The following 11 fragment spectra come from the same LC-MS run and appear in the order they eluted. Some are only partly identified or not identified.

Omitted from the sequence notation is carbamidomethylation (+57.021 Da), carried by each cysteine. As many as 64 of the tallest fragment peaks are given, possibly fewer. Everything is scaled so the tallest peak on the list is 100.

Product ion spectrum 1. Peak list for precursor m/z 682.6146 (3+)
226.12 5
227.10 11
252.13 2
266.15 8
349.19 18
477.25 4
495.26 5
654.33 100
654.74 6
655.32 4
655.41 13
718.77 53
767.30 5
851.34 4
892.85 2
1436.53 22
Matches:
#1 SAHDETADDHNDQPPATQP (confidence 60%)
Fragment assignments:
226.12 5 y2-H2O
227.10 11 y2-NH3
252.13 2 ?
266.15 8 PPA internal
349.19 18 ?
477.25 4 ?
495.26 5 y5-H2O
654.33 100 ?
654.74 6 b12^2
655.32 4 ?
655.41 13 ?
718.77 53 b13^2
767.30 5 b14^2
851.34 4 b16^2
892.85 2 b17-H2O^2
1436.53 22 b13

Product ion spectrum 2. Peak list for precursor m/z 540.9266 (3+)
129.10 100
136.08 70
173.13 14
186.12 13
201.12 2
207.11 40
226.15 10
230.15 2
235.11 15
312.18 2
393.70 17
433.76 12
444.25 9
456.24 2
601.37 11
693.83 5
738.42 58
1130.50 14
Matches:
#1 YAAGKPACATDAPKAE (confidence 60%)
Fragment assignments:
129.10 100 ?
136.08 70 imm(Y)
173.13 14 ?
186.12 13 ?
201.12 2 ?
207.11 40 a2
226.15 10 ?
230.15 2 ?
235.11 15 b2
312.18 2 ?
393.70 17 ?
433.76 12 ?
444.25 9 y4
456.24 2 ?
601.37 11 ?
693.83 5 y14^2
738.42 58 ?
1130.50 14 y11

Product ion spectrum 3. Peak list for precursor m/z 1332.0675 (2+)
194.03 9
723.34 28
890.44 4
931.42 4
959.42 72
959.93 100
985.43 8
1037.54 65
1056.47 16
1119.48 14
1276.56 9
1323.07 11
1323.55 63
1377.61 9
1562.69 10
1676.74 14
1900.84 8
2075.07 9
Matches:
#1 YFDSSSDGKNGQTGYAFDNNGGYAK (confidence 90%)
Modifications: none
Elemental formula: C115H159N31O43
Mass error: -0.1 ppm
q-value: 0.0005
Order taken from the database: Y1-D3, S4-D7, G8-K9, G11-Q12, G14-Y15, F17-D18, N19-K25
Fragment assignments:
194.03 9 ?
723.34 28 y7
890.44 4 ?
931.42 4 y18^2
959.42 72 ?
959.93 100 ?
985.43 8 y9
1037.54 65 ?
1056.47 16 y10
1119.48 14 y22^2
1276.56 9 y12
1323.07 11 prec-H2O^2
1323.55 63 prec-NH3^2
1377.61 9 y13
1562.69 10 y15
1676.74 14 y16
1900.84 8 ?
2075.07 9 ?

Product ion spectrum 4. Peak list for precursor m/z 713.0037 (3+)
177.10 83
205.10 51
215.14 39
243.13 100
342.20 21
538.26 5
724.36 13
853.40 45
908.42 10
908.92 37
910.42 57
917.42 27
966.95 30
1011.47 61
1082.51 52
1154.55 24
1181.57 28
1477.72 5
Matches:
#1 GFVQDDAHIFCTEDQVKK (confidence 60%)
Fragment assignments:
177.10 83 a2
205.10 51 b2
215.14 39 ?
243.13 100 ?
342.20 21 ?
538.26 5 ?
724.36 13 ?
853.40 45 y14^2
908.42 10 y15-H2O^2
908.92 37 y15-NH3^2
910.42 57 ?
917.42 27 y15^2
966.95 30 y16^2
1011.47 61 ?
1082.51 52 ?
1154.55 24 y9
1181.57 28 ?
1477.72 5 ?

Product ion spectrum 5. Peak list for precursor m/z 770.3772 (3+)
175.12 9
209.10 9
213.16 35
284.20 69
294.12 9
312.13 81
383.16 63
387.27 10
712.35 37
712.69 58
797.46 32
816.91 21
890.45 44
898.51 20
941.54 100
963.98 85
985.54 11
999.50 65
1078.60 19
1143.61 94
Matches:
#1 SSHAFFASVHCHPQTLDVLR (confidence 90%)
Modifications: only the fixed ones
Elemental formula: C102H153N31O29S
Mass error: -3.2 ppm
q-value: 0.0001
Order taken from the database: S1-H3, A7-C11, P13-D17, V18-L19
Fragment assignments:
175.12 9 y1
209.10 9 HA internal
213.16 35 VL internal
284.20 69 ?
294.12 9 b3-H2O
312.13 81 b3
383.16 63 b4
387.27 10 y3
712.35 37 ?
712.69 58 ?
797.46 32 ?
816.91 21 y14^2
890.45 44 y15^2
898.51 20 ?
941.54 100 y8
963.98 85 y16^2
985.54 11 ?
999.50 65 y17^2
1078.60 19 y9
1143.61 94 ?

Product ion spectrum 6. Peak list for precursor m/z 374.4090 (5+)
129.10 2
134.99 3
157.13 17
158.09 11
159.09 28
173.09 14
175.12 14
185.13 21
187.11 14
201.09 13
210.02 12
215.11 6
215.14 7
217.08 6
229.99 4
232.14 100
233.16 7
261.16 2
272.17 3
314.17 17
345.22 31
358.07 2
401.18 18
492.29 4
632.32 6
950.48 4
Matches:
#1 IAELFADKHHTLFLGR (confidence 90%)
Modifications: none
Elemental formula: C87H134N24O22
Mass error: -1.0 ppm
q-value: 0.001
Order taken from the database: I1-A2, L4-T11
Fragment assignments:
129.10 2 ?
134.99 3 ?
157.13 17 a2
158.09 11 y1-NH3
159.09 28 ?
173.09 14 AE-CO internal
175.12 14 y1
185.13 21 b2
187.11 14 ?
201.09 13 AE internal
210.02 12 ?
215.11 6 y2-NH3
215.14 7 TL internal
217.08 6 ?
229.99 4 ?
232.14 100 y2
233.16 7 LF-CO internal
261.16 2 LF internal
272.17 3 ?
314.17 17 b3
345.22 31 y3
358.07 2 ?
401.18 18 ?
492.29 4 y4
632.32 6 b11^2
950.48 4 ?

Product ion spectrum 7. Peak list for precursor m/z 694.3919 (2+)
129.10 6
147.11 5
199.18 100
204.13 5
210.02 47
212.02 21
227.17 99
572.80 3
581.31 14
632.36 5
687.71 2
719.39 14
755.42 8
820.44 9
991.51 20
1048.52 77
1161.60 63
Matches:
#1 ILLGGNTSGLDSLK (confidence 99%)
Modifications: none
Elemental formula: C60H106N16O21
Mass error: -1.9 ppm
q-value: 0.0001
Order taken from the database: G5-N6, G9-L13
Fragment assignments:
129.10 6 y1-H2O
147.11 5 y1
199.18 100 a2
204.13 5 ?
210.02 47 ?
212.02 21 ?
227.17 99 b2
572.80 3 y12-NH3^2
581.31 14 y12^2
632.36 5 y6
687.71 2 ?
719.39 14 y7
755.42 8 ?
820.44 9 y8
991.51 20 y10
1048.52 77 y11
1161.60 63 y12

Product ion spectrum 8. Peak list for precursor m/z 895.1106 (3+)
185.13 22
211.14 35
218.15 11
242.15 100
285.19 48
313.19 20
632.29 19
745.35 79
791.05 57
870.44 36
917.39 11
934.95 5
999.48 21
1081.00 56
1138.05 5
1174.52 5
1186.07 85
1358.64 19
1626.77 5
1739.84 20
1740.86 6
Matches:
#1 LAGAPLYEEPNAVAIEKGDPEWDAK (confidence 99%)
Modifications: none
Elemental formula: C121H183N29O40
Mass error: -2.9 ppm
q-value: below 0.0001
Order taken from the database: L1-A2, P5-L6, P10-V13, A14-I15, E16-K17, G18-D19, P20-D23, A24-K25
Fragment assignments:
185.13 22 b2
211.14 35 PL internal
218.15 11 y2
242.15 100 b3
285.19 48 a4
313.19 20 b4
632.29 19 PLYEE internal
745.35 79 y6
791.05 57 ?
870.44 36 y16^2
917.39 11 y8
934.95 5 y17^2
999.48 21 y18^2
1081.00 56 y19^2
1138.05 5 ?
1174.52 5 y10
1186.07 85 y21^2
1358.64 19 y12
1626.77 5 ?
1739.84 20 y16
1740.86 6 ?

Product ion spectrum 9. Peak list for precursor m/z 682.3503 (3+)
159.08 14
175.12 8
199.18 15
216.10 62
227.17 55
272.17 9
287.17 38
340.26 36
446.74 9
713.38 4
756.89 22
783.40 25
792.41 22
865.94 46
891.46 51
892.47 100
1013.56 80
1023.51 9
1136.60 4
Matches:
#1 TGGVFASFGAHPSLEVALER (confidence 90%)
Modifications: none
Elemental formula: C92H141N25O28
Mass error: -4.3 ppm
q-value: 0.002
Order taken from the database: T1-G2, F8-H11, P12-E19
Fragment assignments:
159.08 14 b2
175.12 8 y1
199.18 15 ?
216.10 62 b3
227.17 55 ?
272.17 9 ?
287.17 38 ?
340.26 36 ?
446.74 9 ?
713.38 4 y13^2
756.89 22 y14^2
783.40 25 y15-H2O^2
792.41 22 y15^2
865.94 46 y16^2
891.46 51 ?
892.47 100 ?
1013.56 80 y9
1023.51 9 ?
1136.60 4 ?

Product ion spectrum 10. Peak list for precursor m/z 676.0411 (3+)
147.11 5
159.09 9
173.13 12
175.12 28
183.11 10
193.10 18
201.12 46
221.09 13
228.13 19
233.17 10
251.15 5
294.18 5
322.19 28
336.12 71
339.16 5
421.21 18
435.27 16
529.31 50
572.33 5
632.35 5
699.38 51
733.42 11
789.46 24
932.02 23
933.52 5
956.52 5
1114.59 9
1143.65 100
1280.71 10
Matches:
#1 YGDLIALHPLGFSLPVGTR (confidence 99%)
Modifications: none
Elemental formula: C95H148N24O25
Mass error: -1.6 ppm
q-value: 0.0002
Order taken from the database: I5-L7, P9-L10, G11-L14, P15-T18
Fragment assignments:
147.11 5 ?
159.09 9 ?
173.13 12 SL-CO internal
175.12 28 y1
183.11 10 SL-H2O internal
193.10 18 a2
201.12 46 SL internal
221.09 13 b2
228.13 19 ?
233.17 10 ?
251.15 5 LH internal
294.18 5 ?
322.19 28 ?
336.12 71 b3
339.16 5 ?
421.21 18 ?
435.27 16 ?
529.31 50 y5
572.33 5 y11^2
632.35 5 ?
699.38 51 ?
733.42 11 ?
789.46 24 y15^2
932.02 23 y18^2
933.52 5 y9
956.52 5 ?
1114.59 9 ?
1143.65 100 y11
1280.71 10 y12
Likely interfering peptide: EVQQLSEVGTGSLYTLFR (3+), giving y2 322.19, y3 435.27, y5 699.38, y8 956.52, y10 1114.59

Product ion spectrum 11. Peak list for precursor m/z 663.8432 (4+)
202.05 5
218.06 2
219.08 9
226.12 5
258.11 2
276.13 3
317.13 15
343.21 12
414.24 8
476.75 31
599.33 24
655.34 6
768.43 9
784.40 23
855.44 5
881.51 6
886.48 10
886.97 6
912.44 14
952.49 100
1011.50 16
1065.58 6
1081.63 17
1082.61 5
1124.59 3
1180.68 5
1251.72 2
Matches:
#1 AGIDAAGVEQVLFGCVLPAGQGQAPAR (confidence 80%)
#2 AGLDAAGVEQVLFGCVLPAGQGQAPAR (confidence 10%)
Fragment assignments for the first candidate:
202.05 5 ?
218.06 2 GC internal
219.08 9 ?
226.12 5 PAG internal
258.11 2 EQ internal
276.13 3 ?
317.13 15 GCV internal
343.21 12 y3
414.24 8 y4
476.75 31 y10^2
599.33 24 y6
655.34 6 b8
768.43 9 ?
784.40 23 ?
855.44 5 y9
881.51 6 ?
886.48 10 ?
886.97 6 ?
912.44 14 b10
952.49 100 y10
1011.50 16 b11
1065.58 6 y11
1081.63 17 ?
1082.61 5 ?
1124.59 3 b12
1180.68 5 ?
1251.72 2 ?

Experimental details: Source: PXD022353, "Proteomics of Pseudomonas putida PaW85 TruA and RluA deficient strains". The sample derives from Pseudomonas putida KT2440. Sample conditions: strain: PaW85 (KT2440 isogenic); material: whole cells; genotype: rluA deletion; medium: M9 glucose + casamino acids; time: mid-log phase. The enzyme used for digestion was trypsin. Acquisition instrument: LTQ Orbitrap XL.